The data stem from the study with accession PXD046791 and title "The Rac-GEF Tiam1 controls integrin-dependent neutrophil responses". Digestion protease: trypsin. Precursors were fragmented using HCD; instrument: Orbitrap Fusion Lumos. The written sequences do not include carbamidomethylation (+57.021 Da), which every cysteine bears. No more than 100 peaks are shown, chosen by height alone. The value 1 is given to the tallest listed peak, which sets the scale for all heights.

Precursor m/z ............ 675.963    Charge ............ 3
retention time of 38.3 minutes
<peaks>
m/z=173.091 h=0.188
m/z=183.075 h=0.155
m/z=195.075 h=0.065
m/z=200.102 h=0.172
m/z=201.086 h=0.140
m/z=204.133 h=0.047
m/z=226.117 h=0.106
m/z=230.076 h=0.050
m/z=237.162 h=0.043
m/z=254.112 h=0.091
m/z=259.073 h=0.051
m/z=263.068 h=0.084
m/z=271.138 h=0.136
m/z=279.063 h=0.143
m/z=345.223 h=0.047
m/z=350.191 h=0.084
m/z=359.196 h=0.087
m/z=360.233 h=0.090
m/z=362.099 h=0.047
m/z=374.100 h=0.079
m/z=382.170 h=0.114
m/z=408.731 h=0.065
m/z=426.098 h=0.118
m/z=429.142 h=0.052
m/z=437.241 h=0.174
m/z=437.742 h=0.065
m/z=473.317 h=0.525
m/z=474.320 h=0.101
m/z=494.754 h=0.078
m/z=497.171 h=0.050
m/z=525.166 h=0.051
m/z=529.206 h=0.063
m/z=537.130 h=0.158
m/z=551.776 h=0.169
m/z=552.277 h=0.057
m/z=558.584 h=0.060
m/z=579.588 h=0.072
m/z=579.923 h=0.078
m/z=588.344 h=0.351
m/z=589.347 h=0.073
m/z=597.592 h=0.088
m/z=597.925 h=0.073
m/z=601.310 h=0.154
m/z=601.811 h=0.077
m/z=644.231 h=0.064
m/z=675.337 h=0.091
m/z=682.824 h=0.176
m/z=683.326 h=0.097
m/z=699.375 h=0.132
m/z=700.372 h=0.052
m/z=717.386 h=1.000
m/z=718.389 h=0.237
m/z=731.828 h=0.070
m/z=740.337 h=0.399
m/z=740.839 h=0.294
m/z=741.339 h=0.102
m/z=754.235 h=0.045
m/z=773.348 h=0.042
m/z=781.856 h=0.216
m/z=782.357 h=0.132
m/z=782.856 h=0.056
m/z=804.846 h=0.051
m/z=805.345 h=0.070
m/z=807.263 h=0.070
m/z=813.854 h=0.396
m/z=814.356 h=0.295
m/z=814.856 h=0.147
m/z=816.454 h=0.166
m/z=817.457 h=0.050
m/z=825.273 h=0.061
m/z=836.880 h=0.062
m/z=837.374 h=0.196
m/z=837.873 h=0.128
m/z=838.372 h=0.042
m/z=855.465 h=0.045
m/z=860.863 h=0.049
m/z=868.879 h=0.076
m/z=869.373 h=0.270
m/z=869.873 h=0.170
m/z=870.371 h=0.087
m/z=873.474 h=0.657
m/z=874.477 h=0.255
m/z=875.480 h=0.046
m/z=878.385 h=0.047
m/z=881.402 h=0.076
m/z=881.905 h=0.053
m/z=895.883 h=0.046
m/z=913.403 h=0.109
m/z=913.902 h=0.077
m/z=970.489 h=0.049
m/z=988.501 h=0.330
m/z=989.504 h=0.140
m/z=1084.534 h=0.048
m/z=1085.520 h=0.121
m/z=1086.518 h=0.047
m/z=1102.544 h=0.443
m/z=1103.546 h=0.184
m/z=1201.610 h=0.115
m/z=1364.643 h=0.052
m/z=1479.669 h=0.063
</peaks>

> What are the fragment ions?
a2 173.09 | b2-H2O 183.08 | internal AQ 200.10 | b2 201.09 | y2 204.13 | internal ND 230.08 | y4++ 237.16 | b3-H2O 254.11 | internal M[Oxidation]D 263.07 | internal AAQ 271.14 | internal DM[Dioxidation] 279.06 | y6-H2O++ 350.19 | y6++ 359.20 | y3 360.23 | b4-H2O 382.17 | y7++ 408.73 | internal M[Oxidation]DM[Dioxidation] 426.10 | y8++ 437.24 | y8++ iso1 437.74 | y4 473.32 | y4 iso1 474.32 | y9++ 494.75 | internal M[Oxidation]DM[Dioxidation]V 525.17 | b5-H2O 529.21 | y10++ 551.78 | y10++ iso1 552.28 | y5 588.34 | y5 iso1 589.35 | y11++ 601.31 | y11++ iso1 601.81 | b6-H2O 644.23 | y12++ 682.82 | y12++ iso1 683.33 | y6-H2O 699.38 | y6-H2O iso1 700.37 | y6 717.39 | y6 iso1 718.39 | y13-NH3++ 731.83 | y13++ 740.34 | y13++ iso1 740.84 | y13++ iso2 741.34 | y14-CH4SO++ 781.86 | y14-CH4SO++ iso1 782.36 | y14-CH4SO++ iso2 782.86 | y14-H2O++ 804.85 | y14-NH3++ 805.35 | b7-H2O 807.26 | y14++ 813.85 | y14++ iso1 814.36 | y14++ iso2 814.86 | y7 816.45 | y7 iso1 817.46 | b7 825.27 | y8-H2O 855.47 | y15-H2O++ 868.88 | y15-NH3++ 869.37 | y15-NH3++ iso1 869.87 | y15-NH3++ iso2 870.37 | y8 873.47 | y8 iso1 874.48 | y8 iso2 875.48 | y16-CH4SO++ 881.40 | y16-CH4SO++ iso1 881.91 | y16++ 913.40 | y16++ iso1 913.90 | y9-H2O 970.49 | y9 988.50 | y9 iso1 989.50 | y10-H2O 1084.53 | y10-NH3 1085.52 | y10-NH3 iso1 1086.52 | y10 1102.54 | y10 iso1 1103.55 | y11 1201.61 | y12 1364.64 | y13 1479.67

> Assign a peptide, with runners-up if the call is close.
{"EAAQM[Oxidation]DM[Dioxidation]VNDGVEDLRGK": "90%"}